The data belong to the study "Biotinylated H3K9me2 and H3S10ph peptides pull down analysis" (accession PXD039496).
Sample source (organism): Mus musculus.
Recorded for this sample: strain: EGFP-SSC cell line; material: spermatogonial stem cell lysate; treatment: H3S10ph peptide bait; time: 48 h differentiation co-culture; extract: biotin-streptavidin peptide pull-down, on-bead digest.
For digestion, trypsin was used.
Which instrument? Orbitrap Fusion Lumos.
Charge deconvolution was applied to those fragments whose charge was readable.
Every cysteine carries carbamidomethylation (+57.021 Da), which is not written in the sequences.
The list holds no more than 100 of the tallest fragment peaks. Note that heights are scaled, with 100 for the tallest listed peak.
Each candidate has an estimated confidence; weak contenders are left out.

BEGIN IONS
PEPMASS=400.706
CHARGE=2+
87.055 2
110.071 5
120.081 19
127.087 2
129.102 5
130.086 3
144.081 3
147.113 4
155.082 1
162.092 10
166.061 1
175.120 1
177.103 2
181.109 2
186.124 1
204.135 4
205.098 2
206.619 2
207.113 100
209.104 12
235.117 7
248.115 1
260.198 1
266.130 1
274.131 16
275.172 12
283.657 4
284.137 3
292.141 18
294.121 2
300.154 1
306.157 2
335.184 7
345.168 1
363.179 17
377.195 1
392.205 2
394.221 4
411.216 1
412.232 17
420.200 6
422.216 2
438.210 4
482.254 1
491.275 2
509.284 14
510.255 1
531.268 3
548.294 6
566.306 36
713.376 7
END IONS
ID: SFGPHAGK, 99%
Modifications: none | Chemical formula: C36H53N11O10 | Calculated mass: 799.3977 Da | Neutral mass: 799.397 Da | Cleavage: one end was not made by the enzyme | Stretches of unproven order: none
Identified fragments:
207.113 a_2
566.306 y_6
120.081 F immonium
292.141 int GPH
412.232 y_4
363.179 int GPHA
509.284 y_5
275.172 y_3
209.104 int HA
713.376 y_7
110.071 H immonium
129.102 y_1-H2O
283.657 y_6++
204.135 y_2
394.221 y_4-H2O
147.113 y_1
130.086 y_1-NH3
181.109 int HA-CO
127.087 int GP-CO
206.619 y_4++
306.157 int PHA
177.103 int FG-CO
205.098 int FG
155.082 int GP
186.124 y_2-H2O